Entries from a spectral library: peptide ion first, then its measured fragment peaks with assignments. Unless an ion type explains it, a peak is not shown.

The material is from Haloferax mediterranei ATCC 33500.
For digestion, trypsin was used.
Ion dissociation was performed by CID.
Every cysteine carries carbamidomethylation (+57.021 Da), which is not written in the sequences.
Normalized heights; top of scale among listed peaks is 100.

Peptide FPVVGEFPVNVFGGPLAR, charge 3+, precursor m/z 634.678
(70.064, 100) <immonium P>;(72.081, 96) <immonium V>;(87.054, 22) <immonium N>;(120.080, 53) <immonium F>;(169.135, 7) <int(PV-CO)>
(175.116, 5) <y1+>;(197.126, 8) <int(PV)>;(262.116, 5) <int(FGG)>;(311.173, 15) <int(PVN)>;(344.199, 5) <b3+>
(359.205, 22) <y7++>;(408.738, 6) <y8++>;(443.262, 6) <b4+>;(456.295, 16) <y4+>;(458.241, 4) <int(FPVN)>
(465.754, 4) <y9++>;(513.316, 11) <y5+>;(570.335, 67) <y6+>;(629.329, 5) <b6+>;(717.406, 55) <y7+>
(758.380, 6) <b7-H2O+>;(776.399, 31) <b7+>;(816.471, 18) <y8+>;(930.513, 18) <y9+>;(972.528, 10) <b9+>
(1086.561, 11) <b10+>;(1185.626, 9) <b11+>
Certainty: high, 99%

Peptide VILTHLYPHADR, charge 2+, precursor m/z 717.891
(86.097, 44) <immonium L/I>;(185.167, 55) <a2+>;(361.179, 21) <y3+>;(555.277, 23) <y9++>;(564.342, 29) <b5+>
(595.290, 100) <y5+>;(708.880, 28) <parent-H2O++>;(758.363, 28) <y6+>;(840.503, 23) <b7+>;(1260.671, 24) <b11+>
Certainty: fairly high, 90%